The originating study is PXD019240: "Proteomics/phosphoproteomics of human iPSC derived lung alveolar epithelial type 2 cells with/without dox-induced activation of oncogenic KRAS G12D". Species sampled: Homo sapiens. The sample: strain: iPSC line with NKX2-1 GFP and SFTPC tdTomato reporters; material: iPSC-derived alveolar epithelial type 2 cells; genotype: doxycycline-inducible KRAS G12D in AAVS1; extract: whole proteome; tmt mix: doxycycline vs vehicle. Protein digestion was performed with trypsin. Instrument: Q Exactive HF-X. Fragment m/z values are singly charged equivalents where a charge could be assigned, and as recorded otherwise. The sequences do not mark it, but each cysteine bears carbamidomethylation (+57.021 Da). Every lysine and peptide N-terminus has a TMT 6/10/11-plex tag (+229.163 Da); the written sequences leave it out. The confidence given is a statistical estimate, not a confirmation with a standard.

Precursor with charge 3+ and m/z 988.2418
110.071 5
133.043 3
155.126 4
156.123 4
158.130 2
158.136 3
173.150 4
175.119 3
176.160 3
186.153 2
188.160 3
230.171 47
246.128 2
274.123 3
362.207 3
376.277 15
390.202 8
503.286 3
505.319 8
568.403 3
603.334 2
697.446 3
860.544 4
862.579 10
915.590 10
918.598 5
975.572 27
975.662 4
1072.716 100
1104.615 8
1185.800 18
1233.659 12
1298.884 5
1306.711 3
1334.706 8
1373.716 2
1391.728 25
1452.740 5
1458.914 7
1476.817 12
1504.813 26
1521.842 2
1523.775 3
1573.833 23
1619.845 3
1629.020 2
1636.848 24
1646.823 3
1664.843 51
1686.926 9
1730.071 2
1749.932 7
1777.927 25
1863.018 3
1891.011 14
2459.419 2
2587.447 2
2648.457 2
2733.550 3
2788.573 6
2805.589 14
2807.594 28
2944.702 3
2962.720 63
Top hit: CIKDEETGLCLLPLKEK, 99%
Calculated mass: 2961.7054 Da | Explained intensity: 78% | Cleavages seen: 16 of 16 | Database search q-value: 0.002 | From protein: Desmoplakin (DSP, P15924) | Residues: 2433-2449 | Protein's organism: Homo sapiens | Observed mass: 2961.704 Da
Marked peaks: 376.277 = y1 | 505.319 = y2 | 862.579 = y3 | 975.662 = y4 | 1072.716 = y5 | 1185.800 = y6 | 1298.884 = y7 | 1458.914 = y8 | 1629.020 = y10 | 1730.071 = y11 | 390.202 = b1 | 503.286 = b2 | 860.544 = b3 | 975.572 = b4 | 1104.615 = b5 | 1233.659 = b6 | 1334.706 = b7 | 1391.728 = b8 | 1504.813 = b9 | 1664.843 = b10 | 1777.927 = b11 | 1891.011 = b12 | 2587.447 = b16 | 1373.716 = b8-H2O | 1646.823 = b10-H2O | 362.207 = a1 | 1306.711 = a7 | 1476.817 = a9 | 1636.848 = a10 | 1749.932 = a11 | 1863.018 = a12 | 2962.720 = p | 246.128 = int LC-CO | 274.123 = int LC | 568.403 = int PLK | 697.446 = int PLKE | 133.043 = imm. C(cam) | 230.171 = tag ion